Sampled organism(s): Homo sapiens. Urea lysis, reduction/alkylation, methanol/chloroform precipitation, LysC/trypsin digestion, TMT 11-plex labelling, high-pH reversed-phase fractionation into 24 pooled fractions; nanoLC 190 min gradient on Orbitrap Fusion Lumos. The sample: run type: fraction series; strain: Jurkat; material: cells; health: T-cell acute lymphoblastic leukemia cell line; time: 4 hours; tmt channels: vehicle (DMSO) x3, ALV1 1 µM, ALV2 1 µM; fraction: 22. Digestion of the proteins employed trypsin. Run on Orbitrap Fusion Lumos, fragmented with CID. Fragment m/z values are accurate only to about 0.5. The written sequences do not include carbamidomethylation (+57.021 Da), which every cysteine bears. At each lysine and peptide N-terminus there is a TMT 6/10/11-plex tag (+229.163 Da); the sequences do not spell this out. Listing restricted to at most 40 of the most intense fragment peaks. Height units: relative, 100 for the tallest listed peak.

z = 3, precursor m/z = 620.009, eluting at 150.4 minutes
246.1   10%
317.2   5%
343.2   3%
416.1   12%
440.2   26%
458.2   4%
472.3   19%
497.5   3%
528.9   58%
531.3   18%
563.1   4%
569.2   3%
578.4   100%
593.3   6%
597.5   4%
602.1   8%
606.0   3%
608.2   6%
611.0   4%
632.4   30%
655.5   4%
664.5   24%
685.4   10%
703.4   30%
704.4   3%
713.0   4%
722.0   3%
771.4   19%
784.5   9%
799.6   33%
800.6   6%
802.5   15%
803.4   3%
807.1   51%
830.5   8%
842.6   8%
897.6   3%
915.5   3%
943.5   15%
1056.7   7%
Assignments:
246.1,y2 +AR
531.3,y5 +DVA
632.4,y6 +T
703.4,y7 +A
802.5,y8 +V
915.5,y9 +L
458.2,y9(2+)
830.5,b5
943.5,b6 +I
472.3,b6(2+)
1056.7,b7 +L
528.9,b7(2+)
578.4,b8(2+) +V
664.5,b10(2+) +AT
722.0,b11(2+) +D
771.4,b12(2+) +V
807.1,b13(2+) +A
842.6,b14(2+) +A
685.4,y7-H2O
343.2,y7-H2O(2+)
784.5,y8-H2O
897.6,y9-H2O
655.5,b10-H2O(2+)
713.0,b11-H2O(2+)
704.4,y7 13C
803.4,y8 13C
Assignment: DEQIDILVATDVAAR
Estimated confidence: confident
Lower-ranked matches: none in contention
Modified residues: only the fixed ones
Backbone bonds with an ion: 10 of 14
Protein match: Probable ATP-dependent RNA helicase DDX27 (DDX27, Q96GQ7)
Species: Homo sapiens
Measured neutral mass: 1857.005 Da
Order taken from the database: D1-D5